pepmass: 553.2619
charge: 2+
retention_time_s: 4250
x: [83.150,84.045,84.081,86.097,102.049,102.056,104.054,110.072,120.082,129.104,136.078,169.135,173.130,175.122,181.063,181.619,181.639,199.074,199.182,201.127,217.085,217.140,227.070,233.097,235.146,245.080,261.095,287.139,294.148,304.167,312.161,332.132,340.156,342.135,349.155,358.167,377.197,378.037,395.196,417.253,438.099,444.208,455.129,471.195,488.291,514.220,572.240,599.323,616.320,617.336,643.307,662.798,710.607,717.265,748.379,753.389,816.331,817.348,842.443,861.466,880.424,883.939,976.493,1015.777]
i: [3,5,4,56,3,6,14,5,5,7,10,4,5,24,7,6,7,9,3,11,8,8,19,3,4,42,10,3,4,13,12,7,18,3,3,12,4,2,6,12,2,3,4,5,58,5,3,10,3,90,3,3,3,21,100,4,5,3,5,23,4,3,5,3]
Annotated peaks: 175.122 y1 +R, 304.167 y2 +E, 417.253 y3 +I, 488.291 y4 +A, 617.336 y5 +E, 748.379 y6 +M, 861.466 y7 +I, 976.493 y8 +D, 245.080 b2 +ED, 358.167 b3 +I, 287.139 y2-NH3, 599.323 y5-H2O, 227.070 b2-H2O, 340.156 b3-H2O, 471.195 b4-H2O, 102.056 a1, 217.085 a2, 261.095 int ME, 332.132 int MEA, 84.045 imm(E-H2O), 86.097 imm(L/I), 104.054 imm(M)
Top candidate: EDIMEAIER
Probability correct: 99%
Mods: none
Molecular formula: C45H76N12O18S
Error: -2.6 ppm

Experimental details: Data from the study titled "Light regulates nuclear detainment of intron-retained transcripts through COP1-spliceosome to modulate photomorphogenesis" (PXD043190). The analysed material came from Arabidopsis thaliana. Experimental condition: genotype: DCS3 overexpression (HA tag); treatment: immunoprecipitation bait DCS3 (HA tag). Proteolysis: trypsin. Setup: Orbitrap Fusion, HCD.